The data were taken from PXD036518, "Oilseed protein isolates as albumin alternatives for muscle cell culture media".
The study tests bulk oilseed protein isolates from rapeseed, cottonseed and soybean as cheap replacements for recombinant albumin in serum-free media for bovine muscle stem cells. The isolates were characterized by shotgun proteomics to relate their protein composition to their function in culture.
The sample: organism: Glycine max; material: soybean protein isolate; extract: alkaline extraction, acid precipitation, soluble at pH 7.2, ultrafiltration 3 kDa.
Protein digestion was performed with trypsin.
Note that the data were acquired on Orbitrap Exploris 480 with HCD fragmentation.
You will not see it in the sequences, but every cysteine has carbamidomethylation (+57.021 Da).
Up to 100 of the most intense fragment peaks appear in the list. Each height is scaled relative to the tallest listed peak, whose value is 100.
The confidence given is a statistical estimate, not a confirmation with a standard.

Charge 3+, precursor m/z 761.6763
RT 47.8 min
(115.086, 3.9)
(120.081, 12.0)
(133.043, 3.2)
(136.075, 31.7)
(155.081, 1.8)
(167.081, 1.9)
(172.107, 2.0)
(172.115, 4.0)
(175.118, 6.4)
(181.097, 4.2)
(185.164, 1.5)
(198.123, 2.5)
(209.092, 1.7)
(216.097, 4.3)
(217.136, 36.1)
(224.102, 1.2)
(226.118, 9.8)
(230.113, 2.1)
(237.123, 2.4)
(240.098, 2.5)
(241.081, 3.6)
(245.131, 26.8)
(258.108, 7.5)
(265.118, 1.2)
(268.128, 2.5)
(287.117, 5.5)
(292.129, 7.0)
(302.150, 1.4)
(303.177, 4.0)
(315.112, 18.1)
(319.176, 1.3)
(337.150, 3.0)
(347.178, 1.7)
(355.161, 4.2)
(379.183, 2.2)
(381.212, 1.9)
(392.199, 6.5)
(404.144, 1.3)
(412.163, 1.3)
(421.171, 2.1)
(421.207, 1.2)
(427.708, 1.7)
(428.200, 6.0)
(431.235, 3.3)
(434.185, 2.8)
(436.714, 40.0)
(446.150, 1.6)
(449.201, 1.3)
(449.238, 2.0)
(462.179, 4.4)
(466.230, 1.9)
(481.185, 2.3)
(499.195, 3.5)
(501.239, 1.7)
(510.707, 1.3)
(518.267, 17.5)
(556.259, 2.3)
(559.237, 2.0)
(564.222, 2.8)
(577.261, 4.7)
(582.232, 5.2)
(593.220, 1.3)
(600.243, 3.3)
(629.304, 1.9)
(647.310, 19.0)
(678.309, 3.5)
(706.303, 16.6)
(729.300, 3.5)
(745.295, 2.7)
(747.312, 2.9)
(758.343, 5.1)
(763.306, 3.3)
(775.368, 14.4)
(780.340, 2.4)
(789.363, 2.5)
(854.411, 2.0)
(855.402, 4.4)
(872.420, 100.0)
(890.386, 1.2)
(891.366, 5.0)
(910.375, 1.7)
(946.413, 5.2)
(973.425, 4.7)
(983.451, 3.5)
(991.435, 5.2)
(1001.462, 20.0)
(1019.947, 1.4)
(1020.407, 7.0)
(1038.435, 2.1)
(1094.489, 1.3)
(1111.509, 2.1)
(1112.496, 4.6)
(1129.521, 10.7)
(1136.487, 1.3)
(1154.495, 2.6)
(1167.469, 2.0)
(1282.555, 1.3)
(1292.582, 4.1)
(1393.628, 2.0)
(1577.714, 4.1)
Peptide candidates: {"MIFPGCPSTYQEPQESQQR": "firm, 99%"}
Mods: only the fixed ones; Bonds covered: 14 of 18; Protein match: Glycinin G2 (GY2, P04405); Residues: 99-117; Measured neutral mass: 2282.007 Da
Fragment assignments:
872.420  y7
436.714  y7^2
217.136  a2
136.075  imm. Y
245.131  b2
1001.462  y8
647.310  y5
315.112  internal-PGC
518.267  y4
706.303  b6
775.368  y6
120.081  imm. F
1129.521  y9
226.118  internal-PQ
258.108  internal-QE
292.129  internal-YQ
392.199  b3
175.118  y1
428.200  y7-NH3^2
946.413  y16^2
991.435  b9
758.343  y6-NH3
973.425  b9-H2O
577.261  internal-PSTYQ
1112.496  y9-NH3
855.402  y7-NH3
462.179  internal-FPGC
216.097  internal-SQ
355.161  internal-QEP
1577.714  y13
1292.582  y10
303.177  y2
678.309  a6
983.451  y8-H2O
499.195  internal-PGCPS
600.243  internal-PGCPST
431.235  y3
133.043  imm. C(cam)
337.150  internal-QEP-H2O
1154.495  b10
789.363  y13^2
198.123  internal-PQ-CO
240.098  internal-QE-H2O
237.123  internal-TY-CO
556.259  y9-H2O^2
379.183  y6-H2O^2
421.171  internal-YQE
1111.509  y9-H2O
230.113  internal-QE-CO
1393.628  y11
854.411  y7-H2O
629.304  y5-H2O
155.081  internal-PG
427.708  y7-H2O^2
501.239  y8^2
1019.947  y17^2
302.150  internal-FPG
449.201  internal-PSTY
1136.487  b10-H2O
412.163  internal-PGCP
1282.555  b11
890.386  b8
265.118  internal-TY